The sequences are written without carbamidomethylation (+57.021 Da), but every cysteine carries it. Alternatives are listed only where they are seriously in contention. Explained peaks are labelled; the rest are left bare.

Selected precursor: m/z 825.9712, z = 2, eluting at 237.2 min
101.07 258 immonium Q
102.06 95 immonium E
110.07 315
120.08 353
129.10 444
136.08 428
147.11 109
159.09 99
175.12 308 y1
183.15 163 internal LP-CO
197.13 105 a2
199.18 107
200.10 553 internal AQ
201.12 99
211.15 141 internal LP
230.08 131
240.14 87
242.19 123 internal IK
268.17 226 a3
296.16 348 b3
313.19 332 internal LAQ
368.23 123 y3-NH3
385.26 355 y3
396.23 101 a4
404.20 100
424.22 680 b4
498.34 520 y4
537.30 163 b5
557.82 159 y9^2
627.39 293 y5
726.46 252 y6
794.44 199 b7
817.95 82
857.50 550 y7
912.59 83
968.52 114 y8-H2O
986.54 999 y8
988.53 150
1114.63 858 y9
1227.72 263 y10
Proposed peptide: (pyro)-QLAQIKEMVELPLR
Estimated confidence: 99%
Other possibilities: none
Theoretical neutral mass: 1649.9175 Da | Share of listed intensity explained: 76% | From protein: Transitional endoplasmic reticulum ATPase (VCP, P55072) | Observed mass: 1649.928 Da | Order not fixed by the main ion series: Q1-A3, P12-L13

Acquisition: Sample organism: Homo sapiens. Proteolysis was carried out with trypsin. Acquired with HCD fragmentation.